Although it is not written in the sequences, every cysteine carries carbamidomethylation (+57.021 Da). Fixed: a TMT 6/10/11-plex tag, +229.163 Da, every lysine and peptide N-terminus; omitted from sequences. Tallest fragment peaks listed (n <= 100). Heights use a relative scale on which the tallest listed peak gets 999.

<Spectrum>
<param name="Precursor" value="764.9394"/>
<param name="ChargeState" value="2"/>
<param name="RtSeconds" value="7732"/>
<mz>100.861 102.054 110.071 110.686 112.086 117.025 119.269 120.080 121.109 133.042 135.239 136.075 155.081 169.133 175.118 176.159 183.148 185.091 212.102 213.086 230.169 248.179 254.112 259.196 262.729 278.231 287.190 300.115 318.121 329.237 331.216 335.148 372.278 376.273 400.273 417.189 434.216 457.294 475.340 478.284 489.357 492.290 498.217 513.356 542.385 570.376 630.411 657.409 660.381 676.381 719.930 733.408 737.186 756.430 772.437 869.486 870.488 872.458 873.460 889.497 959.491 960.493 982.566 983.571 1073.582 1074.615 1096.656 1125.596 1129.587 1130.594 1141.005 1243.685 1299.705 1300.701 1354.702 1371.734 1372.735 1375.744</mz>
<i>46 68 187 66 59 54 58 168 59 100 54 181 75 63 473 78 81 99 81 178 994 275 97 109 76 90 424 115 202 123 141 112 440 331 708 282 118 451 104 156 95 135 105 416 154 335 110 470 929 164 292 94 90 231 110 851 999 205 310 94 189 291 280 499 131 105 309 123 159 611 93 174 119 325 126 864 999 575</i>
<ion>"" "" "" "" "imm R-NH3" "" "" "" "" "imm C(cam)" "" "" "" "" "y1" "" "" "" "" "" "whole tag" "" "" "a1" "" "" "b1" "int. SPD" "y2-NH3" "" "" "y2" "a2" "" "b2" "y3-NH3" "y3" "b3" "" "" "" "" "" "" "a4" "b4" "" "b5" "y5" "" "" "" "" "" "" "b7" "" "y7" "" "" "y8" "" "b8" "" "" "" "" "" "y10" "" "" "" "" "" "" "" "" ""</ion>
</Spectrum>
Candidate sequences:
* GLGLSPDLIVCR, probability 99%
Molecular formula: C64[13C]4H118N17[15N]O19S
Calculated monoisotopic mass: 1527.8646 Da
Share of listed intensity explained: 41%
Cleavages seen: 10 of 11
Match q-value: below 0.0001
Species: Felis catus
Residues whose order the peaks leave open: P6-D7

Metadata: Origin (species): Felis catus. The proteins were cleaved with trypsin. Instrument of acquisition: Orbitrap Fusion Lumos.